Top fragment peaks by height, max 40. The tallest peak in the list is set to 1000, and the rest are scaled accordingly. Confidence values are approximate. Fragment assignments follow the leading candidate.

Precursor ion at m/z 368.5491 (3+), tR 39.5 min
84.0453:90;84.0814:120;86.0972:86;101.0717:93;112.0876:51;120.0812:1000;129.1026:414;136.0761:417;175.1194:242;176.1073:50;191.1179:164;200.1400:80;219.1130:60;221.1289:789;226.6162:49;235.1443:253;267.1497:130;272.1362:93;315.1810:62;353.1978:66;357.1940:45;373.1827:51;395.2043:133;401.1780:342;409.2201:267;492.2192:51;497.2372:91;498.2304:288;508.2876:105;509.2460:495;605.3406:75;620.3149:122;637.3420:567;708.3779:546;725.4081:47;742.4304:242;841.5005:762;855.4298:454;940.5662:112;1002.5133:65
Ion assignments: y1 at 175.1194 | y7 at 742.4304 | y8 at 841.5005 | y9 at 940.5662 | y7-NH3 at 725.4081 | a2 at 235.1443 | immonium L/I at 86.0972 | immonium R-NH3 at 112.0876 | immonium Y at 136.0761
Best candidate: YVVGGSIPRR (0.90)
Mods: none
Chemical formula: C49H82N16O13
Theoretical neutral mass: 1102.6247 Da
Share of listed intensity explained: 24%
Backbone bonds with an ion: 4 of 9
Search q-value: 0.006
Protein: Kelch repeat and BTB domain-containing protein 4 (KBTBD4, Q9NVX7)
Protein positions: 304-313
Neutral mass: 1102.625 Da
Order not shown by the fragments: G4-R9

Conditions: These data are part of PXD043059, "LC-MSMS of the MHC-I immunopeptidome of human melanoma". The biological material was derived from Homo sapiens. Recorded for this sample: extract: MHC class I immunoprecipitated peptides. The experiment did not involve protease digestion of the sample. Instrument: orbitrap.